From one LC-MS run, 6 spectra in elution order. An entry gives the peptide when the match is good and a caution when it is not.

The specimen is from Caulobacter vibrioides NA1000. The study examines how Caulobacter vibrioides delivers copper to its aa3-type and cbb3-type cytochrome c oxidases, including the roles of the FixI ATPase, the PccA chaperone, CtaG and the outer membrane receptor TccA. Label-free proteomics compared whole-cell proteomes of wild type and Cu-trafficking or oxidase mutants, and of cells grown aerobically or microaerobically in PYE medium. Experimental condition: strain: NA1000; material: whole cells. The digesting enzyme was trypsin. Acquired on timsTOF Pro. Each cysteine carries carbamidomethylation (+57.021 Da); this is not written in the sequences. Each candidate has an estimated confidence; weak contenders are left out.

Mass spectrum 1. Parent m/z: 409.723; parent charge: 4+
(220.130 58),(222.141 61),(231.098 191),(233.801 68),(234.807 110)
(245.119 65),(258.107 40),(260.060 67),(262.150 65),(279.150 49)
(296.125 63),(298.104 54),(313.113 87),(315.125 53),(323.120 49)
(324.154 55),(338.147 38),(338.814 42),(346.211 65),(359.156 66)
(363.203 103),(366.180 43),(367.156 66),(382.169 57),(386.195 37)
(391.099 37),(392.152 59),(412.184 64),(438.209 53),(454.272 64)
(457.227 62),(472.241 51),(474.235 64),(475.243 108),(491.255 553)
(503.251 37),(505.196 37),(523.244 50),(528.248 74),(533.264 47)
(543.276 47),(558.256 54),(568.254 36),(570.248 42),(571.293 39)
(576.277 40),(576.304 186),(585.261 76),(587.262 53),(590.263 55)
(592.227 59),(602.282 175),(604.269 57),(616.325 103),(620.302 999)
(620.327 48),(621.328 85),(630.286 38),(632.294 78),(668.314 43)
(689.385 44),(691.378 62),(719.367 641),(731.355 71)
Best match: no peptide assigned
Precursor neutral mass: 1634.863 Da

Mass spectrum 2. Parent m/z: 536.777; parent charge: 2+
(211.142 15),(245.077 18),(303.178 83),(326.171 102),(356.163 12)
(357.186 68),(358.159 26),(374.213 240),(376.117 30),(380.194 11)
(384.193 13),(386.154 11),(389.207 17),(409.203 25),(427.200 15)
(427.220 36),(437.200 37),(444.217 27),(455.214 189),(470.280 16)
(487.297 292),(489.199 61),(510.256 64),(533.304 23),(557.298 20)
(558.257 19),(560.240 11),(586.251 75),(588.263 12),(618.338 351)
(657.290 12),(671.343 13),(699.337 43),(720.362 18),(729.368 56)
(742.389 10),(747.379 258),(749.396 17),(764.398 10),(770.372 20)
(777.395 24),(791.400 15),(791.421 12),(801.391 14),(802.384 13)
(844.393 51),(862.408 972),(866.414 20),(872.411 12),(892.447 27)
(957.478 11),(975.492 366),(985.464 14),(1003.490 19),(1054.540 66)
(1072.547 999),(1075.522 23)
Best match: PLDEMIAGAR (90%)
Intensity explained: 88%
Bond coverage: 7 of 9
Precursor neutral mass: 1071.539 Da
Stretches of unproven order: G8-R10
Peak labels:
(211.142 15) [b2],(245.077 18) [int DE],(303.178 83) [y3],(326.171 102) [b3],(356.163 12) [?]
(357.186 68) [y4-NH3],(358.159 26) [int LDE],(374.213 240) [y4],(376.117 30) [int DEM],(380.194 11) [?]
(384.193 13) [?],(386.154 11) [?],(389.207 17) [?],(409.203 25) [?],(427.200 15) [?]
(427.220 36) [a4],(437.200 37) [b4-H2O],(444.217 27) [?],(455.214 189) [b4],(470.280 16) [?]
(487.297 292) [y5],(489.199 61) [int LDEM],(510.256 64) [?],(533.304 23) [?],(557.298 20) [?]
(558.257 19) [a5],(560.240 11) [?],(586.251 75) [b5],(588.263 12) [?],(618.338 351) [y6]
(657.290 12) [?],(671.343 13) [a6],(699.337 43) [b6],(720.362 18) [?],(729.368 56) [y7-H2O]
(742.389 10) [?],(747.379 258) [y7],(749.396 17) [?],(764.398 10) [?],(770.372 20) [b7]
(777.395 24) [?],(791.400 15) [?],(791.421 12) [?],(801.391 14) [?],(802.384 13) [?]
(844.393 51) [y8-H2O],(862.408 972) [y8],(866.414 20) [?],(872.411 12) [?],(892.447 27) [?]
(957.478 11) [y9-H2O],(975.492 366) [y9],(985.464 14) [?],(1003.490 19) [?],(1054.540 66) [?]
(1072.547 999) [prec],(1075.522 23) [?]

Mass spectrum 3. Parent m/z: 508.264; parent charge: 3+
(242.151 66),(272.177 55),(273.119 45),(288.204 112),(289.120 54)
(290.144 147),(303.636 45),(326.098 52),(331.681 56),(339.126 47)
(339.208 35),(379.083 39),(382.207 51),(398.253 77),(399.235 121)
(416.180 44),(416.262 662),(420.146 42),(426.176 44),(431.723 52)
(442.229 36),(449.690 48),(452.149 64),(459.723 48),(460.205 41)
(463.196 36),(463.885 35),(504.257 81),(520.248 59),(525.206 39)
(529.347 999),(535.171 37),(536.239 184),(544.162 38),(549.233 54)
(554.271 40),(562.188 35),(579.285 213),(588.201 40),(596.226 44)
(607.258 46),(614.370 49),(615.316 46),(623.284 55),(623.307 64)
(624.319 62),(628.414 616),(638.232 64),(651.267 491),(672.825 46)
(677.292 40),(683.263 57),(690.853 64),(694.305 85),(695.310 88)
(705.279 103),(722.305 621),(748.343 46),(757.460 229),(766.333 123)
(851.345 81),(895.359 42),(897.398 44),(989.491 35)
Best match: no reliable match
Precursor neutral mass: 1521.770 Da

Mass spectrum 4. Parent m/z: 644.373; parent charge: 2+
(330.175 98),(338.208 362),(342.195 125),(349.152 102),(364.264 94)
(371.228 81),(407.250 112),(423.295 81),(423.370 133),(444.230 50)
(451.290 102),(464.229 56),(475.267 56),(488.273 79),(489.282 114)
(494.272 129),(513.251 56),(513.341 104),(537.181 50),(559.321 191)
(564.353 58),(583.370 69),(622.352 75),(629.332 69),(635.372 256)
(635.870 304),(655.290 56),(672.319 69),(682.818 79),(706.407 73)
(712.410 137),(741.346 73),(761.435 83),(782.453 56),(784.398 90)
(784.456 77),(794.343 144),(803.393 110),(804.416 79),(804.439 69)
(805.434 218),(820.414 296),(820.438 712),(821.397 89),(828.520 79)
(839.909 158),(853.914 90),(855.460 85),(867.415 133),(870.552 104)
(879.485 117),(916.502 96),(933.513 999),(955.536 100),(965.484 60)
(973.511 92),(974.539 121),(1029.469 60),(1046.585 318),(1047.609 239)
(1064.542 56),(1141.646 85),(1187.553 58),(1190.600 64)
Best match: QILLNFAGNAVK (95%)
Intensity explained: 45%
Bond coverage: 6 of 11
From protein: histidine kinase (shkA, A0A0H3C5A3)
Residues: 131-142
Organism: Caulobacter vibrioides
Precursor neutral mass: 1286.731 Da
Stretches of unproven order: Q1-I2, N5-F6, G8-V11
Peak labels:
(330.175 98) [?],(338.208 362) [b3-NH3],(342.195 125) [?],(349.152 102) [?],(364.264 94) [?]
(371.228 81) [?],(407.250 112) [?],(423.295 81) [?],(423.370 133) [?],(444.230 50) [?]
(451.290 102) [b4-NH3],(464.229 56) [?],(475.267 56) [?],(488.273 79) [y5],(489.282 114) [?]
(494.272 129) [?],(513.251 56) [?],(513.341 104) [?],(537.181 50) [?],(559.321 191) [y6]
(564.353 58) [b5-H2O],(583.370 69) [?],(622.352 75) [?],(629.332 69) [?],(635.372 256) [prec-H2O²⁺]
(635.870 304) [prec-NH3²⁺],(655.290 56) [?],(672.319 69) [?],(682.818 79) [?],(706.407 73) [?]
(712.410 137) [b6-NH3],(741.346 73) [?],(761.435 83) [?],(782.453 56) [b7-H2O],(784.398 90) [?]
(784.456 77) [?],(794.343 144) [?],(803.393 110) [y8-NH3],(804.416 79) [?],(804.439 69) [?]
(805.434 218) [?],(820.414 296) [?],(820.438 712) [y8],(821.397 89) [?],(828.520 79) [?]
(839.909 158) [?],(853.914 90) [?],(855.460 85) [?],(867.415 133) [?],(870.552 104) [?]
(879.485 117) [?],(916.502 96) [y9-NH3],(933.513 999) [y9],(955.536 100) [?],(965.484 60) [?]
(973.511 92) [?],(974.539 121) [?],(1029.469 60) [?],(1046.585 318) [y10],(1047.609 239) [?]
(1064.542 56) [?],(1141.646 85) [b11],(1187.553 58) [?],(1190.600 64) [?]

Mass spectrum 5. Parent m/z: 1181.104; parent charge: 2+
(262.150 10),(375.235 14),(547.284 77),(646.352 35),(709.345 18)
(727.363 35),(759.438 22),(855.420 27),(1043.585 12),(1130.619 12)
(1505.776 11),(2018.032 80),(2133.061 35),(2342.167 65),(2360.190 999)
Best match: unidentified
Precursor neutral mass: 2360.193 Da
Several fragments fit a peptide of similar m/z: LNDPSSIQGGFNSGNLLVGDISR (2+), giving y2 262.150, y3 375.235, y5 547.284, y6 646.352, b7 727.363, y7 759.438, b8 855.420, y10 1043.585, y11 1130.619, y15 1505.776, y20 2018.032, y21 2133.061

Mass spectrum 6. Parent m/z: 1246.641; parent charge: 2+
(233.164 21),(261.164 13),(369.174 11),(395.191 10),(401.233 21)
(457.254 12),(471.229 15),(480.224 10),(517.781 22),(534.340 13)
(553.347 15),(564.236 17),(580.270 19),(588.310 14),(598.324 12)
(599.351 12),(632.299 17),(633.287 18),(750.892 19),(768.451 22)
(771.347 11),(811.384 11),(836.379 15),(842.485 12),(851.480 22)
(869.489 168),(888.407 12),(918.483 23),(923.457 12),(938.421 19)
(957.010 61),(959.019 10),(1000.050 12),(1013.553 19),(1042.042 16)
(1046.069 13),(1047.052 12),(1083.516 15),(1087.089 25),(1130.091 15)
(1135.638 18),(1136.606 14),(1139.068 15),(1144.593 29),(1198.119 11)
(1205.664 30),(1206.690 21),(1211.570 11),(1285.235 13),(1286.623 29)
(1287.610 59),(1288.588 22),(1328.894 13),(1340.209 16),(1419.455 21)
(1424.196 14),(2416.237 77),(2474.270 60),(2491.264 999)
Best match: unidentified
Precursor neutral mass: 2491.267 Da